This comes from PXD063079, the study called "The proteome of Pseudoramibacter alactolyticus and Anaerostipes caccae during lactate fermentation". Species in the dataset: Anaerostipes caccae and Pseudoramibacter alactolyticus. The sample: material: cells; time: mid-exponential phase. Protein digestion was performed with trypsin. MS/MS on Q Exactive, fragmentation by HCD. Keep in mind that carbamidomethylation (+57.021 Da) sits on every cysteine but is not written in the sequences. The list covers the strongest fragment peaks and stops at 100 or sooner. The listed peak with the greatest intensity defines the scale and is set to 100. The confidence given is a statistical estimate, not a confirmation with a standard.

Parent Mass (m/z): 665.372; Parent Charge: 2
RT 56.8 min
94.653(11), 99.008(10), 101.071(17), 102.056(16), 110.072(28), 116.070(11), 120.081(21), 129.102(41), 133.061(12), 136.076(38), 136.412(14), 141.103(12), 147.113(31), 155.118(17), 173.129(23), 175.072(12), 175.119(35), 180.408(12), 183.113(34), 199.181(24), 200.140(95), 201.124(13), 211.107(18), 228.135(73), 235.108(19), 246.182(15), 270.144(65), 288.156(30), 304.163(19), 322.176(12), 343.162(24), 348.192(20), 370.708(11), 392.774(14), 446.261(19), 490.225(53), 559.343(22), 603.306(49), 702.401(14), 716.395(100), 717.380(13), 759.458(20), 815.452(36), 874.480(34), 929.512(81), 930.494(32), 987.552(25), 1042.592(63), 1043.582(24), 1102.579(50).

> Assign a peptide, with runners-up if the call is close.
1. SSILNVLLGEER (99%)

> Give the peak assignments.
716.395,y6
929.512,y8
270.144,b3-H2O
1042.592,y9
490.225,y4
603.306,y5
175.119,y1
288.156,b3
304.163,y2
102.056,imm. E
175.072,b2

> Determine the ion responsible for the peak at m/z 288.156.
m/z 288.156 is assigned as b3, that is, the first 3 residues (SSI), charge 1+.

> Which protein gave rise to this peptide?
tRNA modification GTPase MnmE (mnmE, B0MH45, Anaerostipes caccae), residues 249 to 260.